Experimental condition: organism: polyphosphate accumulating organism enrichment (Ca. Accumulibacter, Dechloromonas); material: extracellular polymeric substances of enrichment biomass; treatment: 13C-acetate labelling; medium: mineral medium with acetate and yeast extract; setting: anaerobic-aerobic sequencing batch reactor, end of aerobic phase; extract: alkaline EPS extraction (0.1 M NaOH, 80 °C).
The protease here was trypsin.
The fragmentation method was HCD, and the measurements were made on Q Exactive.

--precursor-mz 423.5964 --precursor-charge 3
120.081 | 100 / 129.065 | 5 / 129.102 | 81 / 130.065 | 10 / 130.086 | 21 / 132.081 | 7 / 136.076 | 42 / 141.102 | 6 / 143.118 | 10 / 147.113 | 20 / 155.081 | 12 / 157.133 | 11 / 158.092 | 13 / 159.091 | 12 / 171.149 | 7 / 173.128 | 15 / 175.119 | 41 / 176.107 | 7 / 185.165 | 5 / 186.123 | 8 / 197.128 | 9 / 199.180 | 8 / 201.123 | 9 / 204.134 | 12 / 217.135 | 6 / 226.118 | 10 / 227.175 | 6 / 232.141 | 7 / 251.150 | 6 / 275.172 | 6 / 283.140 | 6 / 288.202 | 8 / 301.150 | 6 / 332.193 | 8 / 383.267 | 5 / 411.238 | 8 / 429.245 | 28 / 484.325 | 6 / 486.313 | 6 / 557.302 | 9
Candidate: MKLILLGAPGAGK, probability 99%
Modifications: none
Molecular formula: C58H105N15O14S
Calculated monoisotopic mass: 1267.7686 Da
Explained intensity: 33%
Observed mass: 1267.767 Da
Identified fragments: {"129.102": "y1-H2O", "130.086": "y1-NH3", "147.113": "y1", "186.123": "y2-H2O", "204.134": "y2", "275.172": "y3", "332.193": "y4", "429.245": "y5", "486.313": "b4", "557.302": "y7"}